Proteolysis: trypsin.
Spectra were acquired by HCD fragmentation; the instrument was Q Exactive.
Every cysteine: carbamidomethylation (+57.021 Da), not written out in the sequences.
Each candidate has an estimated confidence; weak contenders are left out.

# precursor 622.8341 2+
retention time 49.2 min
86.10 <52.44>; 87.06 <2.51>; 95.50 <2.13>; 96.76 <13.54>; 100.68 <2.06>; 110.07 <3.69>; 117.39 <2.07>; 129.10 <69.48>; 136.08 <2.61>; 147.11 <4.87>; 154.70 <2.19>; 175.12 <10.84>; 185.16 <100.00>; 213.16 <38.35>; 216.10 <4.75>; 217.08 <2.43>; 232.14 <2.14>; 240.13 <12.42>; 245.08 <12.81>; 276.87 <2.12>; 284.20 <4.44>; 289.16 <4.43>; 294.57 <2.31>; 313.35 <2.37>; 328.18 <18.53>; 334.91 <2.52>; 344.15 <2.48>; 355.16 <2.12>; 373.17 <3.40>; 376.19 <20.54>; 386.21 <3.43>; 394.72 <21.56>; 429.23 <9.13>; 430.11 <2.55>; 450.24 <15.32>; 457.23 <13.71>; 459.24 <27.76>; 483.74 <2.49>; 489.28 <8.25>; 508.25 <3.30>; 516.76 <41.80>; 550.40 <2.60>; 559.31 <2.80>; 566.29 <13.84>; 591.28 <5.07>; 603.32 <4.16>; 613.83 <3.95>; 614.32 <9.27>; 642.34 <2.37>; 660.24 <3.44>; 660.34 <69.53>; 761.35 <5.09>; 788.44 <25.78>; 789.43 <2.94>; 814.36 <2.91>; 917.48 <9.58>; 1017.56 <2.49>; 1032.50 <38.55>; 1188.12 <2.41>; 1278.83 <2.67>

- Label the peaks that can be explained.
  175.12 y1, 232.14 y2, 289.16 y3, 376.19 y4, 489.28 y5, 603.32 y6, 660.34 y7, 788.44 y8, 394.72 y8^2, 917.48 y9, 459.24 y9^2, 1032.50 y10, 516.76 y10^2, 566.29 y11^2, 213.16 b2, 328.18 b3, 457.23 b4, 642.34 b6, 386.21 y8-NH3^2, 450.24 y9-H2O^2, 508.25 y10-NH3^2, 185.16 a2, 429.23 a4, 613.83 p-H2O^2, 614.32 p-NH3^2, 217.08 int. DE-CO, 245.08 int. DE, 344.15 int. VDE, 355.16 int. DEK-H2O, 373.17 int. DEK, 86.10 imm L/I, 87.06 imm N

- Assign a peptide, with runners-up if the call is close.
  LVDEKGNLSGGR (prob. 0.99)

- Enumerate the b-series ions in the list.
  b2, b3, b4 and b6.

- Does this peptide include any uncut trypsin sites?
  Yes: after K5 (1 in all).

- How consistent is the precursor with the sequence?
  The error is +1.3 ppm, given a calculated m/z of 622.8333.